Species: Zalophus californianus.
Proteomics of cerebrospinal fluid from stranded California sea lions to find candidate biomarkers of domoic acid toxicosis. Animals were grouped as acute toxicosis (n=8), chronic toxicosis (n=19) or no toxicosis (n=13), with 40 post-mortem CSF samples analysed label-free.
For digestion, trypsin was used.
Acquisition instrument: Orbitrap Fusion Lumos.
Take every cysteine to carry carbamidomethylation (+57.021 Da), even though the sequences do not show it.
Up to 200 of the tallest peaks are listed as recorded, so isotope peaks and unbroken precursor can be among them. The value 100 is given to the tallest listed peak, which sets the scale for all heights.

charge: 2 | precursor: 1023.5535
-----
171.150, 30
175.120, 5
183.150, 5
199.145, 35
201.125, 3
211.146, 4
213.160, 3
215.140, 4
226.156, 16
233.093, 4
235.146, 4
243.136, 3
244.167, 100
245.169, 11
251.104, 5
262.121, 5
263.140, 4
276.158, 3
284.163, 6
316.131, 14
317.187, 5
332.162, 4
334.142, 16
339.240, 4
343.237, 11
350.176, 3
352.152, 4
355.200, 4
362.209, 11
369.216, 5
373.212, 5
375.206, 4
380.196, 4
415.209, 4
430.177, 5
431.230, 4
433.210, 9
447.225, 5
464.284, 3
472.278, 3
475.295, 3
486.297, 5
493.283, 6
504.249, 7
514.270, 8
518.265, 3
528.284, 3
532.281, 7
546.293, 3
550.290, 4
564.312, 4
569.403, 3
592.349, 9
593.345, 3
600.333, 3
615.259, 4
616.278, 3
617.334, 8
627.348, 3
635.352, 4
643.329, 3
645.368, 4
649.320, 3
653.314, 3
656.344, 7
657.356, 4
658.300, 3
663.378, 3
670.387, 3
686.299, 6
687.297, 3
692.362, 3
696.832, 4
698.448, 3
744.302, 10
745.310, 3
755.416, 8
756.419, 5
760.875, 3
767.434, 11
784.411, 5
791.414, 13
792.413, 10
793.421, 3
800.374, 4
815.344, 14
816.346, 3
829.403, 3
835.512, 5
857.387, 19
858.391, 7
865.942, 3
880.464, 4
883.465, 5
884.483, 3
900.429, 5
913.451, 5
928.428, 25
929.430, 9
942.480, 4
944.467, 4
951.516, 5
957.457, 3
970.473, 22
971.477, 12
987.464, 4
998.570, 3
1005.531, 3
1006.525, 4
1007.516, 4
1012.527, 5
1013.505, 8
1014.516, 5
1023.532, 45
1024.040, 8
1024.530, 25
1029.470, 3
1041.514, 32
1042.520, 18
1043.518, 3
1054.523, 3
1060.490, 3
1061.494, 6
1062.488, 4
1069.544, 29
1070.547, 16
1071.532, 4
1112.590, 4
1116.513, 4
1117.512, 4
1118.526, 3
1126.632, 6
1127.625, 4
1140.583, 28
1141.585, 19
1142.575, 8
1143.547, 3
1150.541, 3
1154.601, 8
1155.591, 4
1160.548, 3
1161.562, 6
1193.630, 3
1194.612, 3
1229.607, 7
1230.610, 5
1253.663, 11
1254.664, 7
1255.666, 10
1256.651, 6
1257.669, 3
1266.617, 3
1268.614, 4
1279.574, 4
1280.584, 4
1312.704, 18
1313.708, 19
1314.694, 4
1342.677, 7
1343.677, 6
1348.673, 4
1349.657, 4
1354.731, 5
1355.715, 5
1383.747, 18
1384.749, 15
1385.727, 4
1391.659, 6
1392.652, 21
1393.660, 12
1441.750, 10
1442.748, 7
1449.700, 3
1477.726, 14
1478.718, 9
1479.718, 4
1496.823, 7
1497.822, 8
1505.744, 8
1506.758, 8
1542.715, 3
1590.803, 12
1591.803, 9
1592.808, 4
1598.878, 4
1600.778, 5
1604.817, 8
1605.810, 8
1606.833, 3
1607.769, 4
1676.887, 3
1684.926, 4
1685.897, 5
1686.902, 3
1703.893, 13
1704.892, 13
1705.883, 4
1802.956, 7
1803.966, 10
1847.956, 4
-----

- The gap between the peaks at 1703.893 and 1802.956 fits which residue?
  Observed 99.063, residue mass 99.068, matched to valine (V).

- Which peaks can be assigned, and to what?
  * 244.167 = y2
* 343.237 = y3
* 569.403 = y5
* 698.448 = y6
* 835.512 = y7
* 998.570 = y8
* 1126.632 = y9
* 1255.666 = y10
* 1312.704 = y11
* 1383.747 = y12
* 692.362 = y12^2
* 1496.823 = y13
* 1684.926 = y15
* 1847.956 = y16
* 199.145 = b2
* 362.209 = b3
* 550.290 = b5
* 663.378 = b6
* 1348.673 = b12
* 1477.726 = b13
* 1590.803 = b14
* 1703.893 = b15
* 1802.956 = b16
* 226.156 = y2-H2O
* 431.230 = b4-H2O
* 532.281 = b5-H2O
* 645.368 = b6-H2O
* 1685.897 = b15-H2O
* 171.150 = a2
* 332.162 = int VYS-H2O
* 334.142 = int YST-H2O
* 350.176 = int VYS
* 352.152 = int YST
* 373.212 = int STLA
* 380.196 = int HEL
* 430.177 = int YHE
* 493.283 = int HELL
* 245.169 = y2 iso1
* 1313.708 = y11 iso1
* 1384.749 = y12 iso1
* 1478.718 = b13 iso1
* 1479.718 = b13 iso2
* 1497.822 = y13 iso1
* 1591.803 = b14 iso1
* 1592.808 = b14 iso2
* 1686.902 = b15-H2O iso1
* 1704.892 = b15 iso1
* 1705.883 = b15 iso2
* 1803.966 = b16 iso1

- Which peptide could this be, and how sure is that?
  VVYSTLAGEQYHELLVPK (confident, 99%)

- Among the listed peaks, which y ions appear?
  y2, y3, y5, y6, y7, y8, y9, y10, y11, y12, y13, y15 and y16.

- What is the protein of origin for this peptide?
  Tenascin-R (TNR, A0A6J2ET98), residues 626 to 643.

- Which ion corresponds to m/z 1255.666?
  The signal at m/z 1255.666 corresponds to y10, namely the last 10 residues (EQYHELLVPK), charge 1+.